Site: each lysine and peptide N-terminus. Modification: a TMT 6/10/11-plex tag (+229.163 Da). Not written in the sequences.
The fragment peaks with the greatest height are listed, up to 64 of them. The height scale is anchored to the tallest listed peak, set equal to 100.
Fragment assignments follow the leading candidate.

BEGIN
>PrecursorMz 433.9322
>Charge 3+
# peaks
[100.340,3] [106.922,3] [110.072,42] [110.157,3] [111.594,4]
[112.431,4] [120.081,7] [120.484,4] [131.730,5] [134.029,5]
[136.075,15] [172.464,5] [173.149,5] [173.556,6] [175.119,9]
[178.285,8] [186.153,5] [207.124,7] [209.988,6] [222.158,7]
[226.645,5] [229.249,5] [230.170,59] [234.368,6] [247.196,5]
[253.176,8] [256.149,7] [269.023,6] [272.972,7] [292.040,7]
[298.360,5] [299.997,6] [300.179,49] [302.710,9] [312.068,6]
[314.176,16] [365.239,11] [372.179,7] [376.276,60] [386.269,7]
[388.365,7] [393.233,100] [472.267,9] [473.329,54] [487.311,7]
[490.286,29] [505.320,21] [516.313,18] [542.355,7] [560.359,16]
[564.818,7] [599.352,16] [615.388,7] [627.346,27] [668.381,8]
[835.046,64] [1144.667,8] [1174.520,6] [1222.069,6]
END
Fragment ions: 376.276: y1; 473.329: y2; 560.359: y3; 393.233: b1; 490.286: b2; 627.346: b3; 314.176: b3^2+; 542.355: y3-H2O; 365.239: a1; 599.352: a3; 110.072: immonium H; 136.075: immonium Y; 230.170: whole tag
Interpretation: YPHLSPK
Confidence: good, 95%
Modifications: only the fixed ones
Calculated mass: 1298.7753 Da
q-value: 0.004
From protein: Chloride intracellular channel protein (CLIC2, A0A8C0TF26)
Residues: 91-97
Species: Canis lupus

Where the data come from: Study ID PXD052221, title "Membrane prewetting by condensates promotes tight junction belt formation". The analysed material came from Canis lupus familiaris. Sample details: strain: MDCK-II. Digestion enzyme: trypsin. Measurements were performed with Orbitrap Fusion Lumos as the instrument.